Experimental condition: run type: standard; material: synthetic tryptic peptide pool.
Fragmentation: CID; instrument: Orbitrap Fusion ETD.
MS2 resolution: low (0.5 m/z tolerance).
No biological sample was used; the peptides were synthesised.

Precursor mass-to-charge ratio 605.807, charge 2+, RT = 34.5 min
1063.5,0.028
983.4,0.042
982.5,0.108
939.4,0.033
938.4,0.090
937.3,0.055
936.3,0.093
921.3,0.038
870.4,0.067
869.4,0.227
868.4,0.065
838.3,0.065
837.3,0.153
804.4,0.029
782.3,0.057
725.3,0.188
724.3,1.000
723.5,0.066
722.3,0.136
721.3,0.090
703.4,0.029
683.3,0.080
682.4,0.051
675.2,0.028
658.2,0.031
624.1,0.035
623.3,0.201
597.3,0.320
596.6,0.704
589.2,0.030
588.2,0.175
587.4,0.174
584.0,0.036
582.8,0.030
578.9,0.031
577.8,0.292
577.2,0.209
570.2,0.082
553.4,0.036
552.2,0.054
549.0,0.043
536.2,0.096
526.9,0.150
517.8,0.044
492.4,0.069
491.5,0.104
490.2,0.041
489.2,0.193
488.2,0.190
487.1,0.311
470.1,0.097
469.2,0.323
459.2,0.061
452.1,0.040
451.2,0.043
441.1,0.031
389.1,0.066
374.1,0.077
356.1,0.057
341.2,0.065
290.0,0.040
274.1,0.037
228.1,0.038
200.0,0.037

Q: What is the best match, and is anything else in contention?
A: SANTITSFVDR
Conf.: secure

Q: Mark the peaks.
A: {"y2": 290.0, "b4-H2O": 356.1, "b4": 374.1, "y3": 389.1, "a5": 459.2, "b5-H2O": 469.2, "b5-H2O M+1": 470.1, "b5": 487.1, "y9²⁺": 526.9, "y4": 536.2, "b6-H2O": 570.2, "b6": 588.2, "b6 M+1": 589.2, "parent-H2O²⁺": 596.6, "y5": 623.3, "y5 M+1": 624.1, "b7-NH3": 658.2, "b7": 675.2, "y6": 724.3, "y6 M+1": 725.3, "b8-H2O": 804.4, "y7": 837.3, "y7 M+1": 838.3, "y8": 938.4, "y8 M+1": 939.4}

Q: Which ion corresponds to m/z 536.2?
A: m/z 536.2: y4, the last 4 residues (FVDR), charge 1+.

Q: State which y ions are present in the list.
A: y2, y3, y4, y5, y6, y7, y8 and y9.

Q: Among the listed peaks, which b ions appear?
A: b4, b5, b6 and b7.